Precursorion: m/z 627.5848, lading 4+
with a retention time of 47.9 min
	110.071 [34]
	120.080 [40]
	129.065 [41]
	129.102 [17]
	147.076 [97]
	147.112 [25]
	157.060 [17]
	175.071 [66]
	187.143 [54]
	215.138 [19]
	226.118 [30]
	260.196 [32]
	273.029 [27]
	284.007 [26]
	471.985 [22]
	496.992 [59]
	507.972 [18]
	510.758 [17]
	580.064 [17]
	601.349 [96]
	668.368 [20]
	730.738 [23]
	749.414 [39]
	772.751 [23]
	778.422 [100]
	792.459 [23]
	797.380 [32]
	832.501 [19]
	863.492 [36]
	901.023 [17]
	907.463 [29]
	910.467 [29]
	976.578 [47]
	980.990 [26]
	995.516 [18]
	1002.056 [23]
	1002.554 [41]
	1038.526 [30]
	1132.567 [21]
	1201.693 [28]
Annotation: y1 147.112; y2 260.196; y3(2+) 187.143; y7 792.459; y8 863.492; y9 976.578; y11 1201.693; y11(2+) 601.349; y15(2+) 832.501; y16(2+) 901.023; y18(2+) 1002.056; y18(3+) 668.368; y21(3+) 749.414; y22(3+) 778.422; b2 175.071; y1-H2O 129.102; b2-H2O 157.060; a2 147.076; PQ internal 226.118; imm H 110.071; imm F 120.080; y18(2+) M+1 1002.554
Top hit: SSSGSVSDHLVLHPQLATGNFIIK
Match probability: 99%
Could also be: none in contention
Modified residues: none | Calculated mass: 2506.3180 Da | Precursor mass error: -3.1 ppm | Bond coverage: 12 of 23 | Source protein: E3 ubiquitin-protein ligase UBR4 (UBR4, Q5T4S7) | Taxon: Homo sapiens | Order taken from the database: G4-V6, S7-D8, L10-H13, P14-Q15, T18-F21

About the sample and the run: Taxon: Homo sapiens. The data were collected using HCD fragmentation.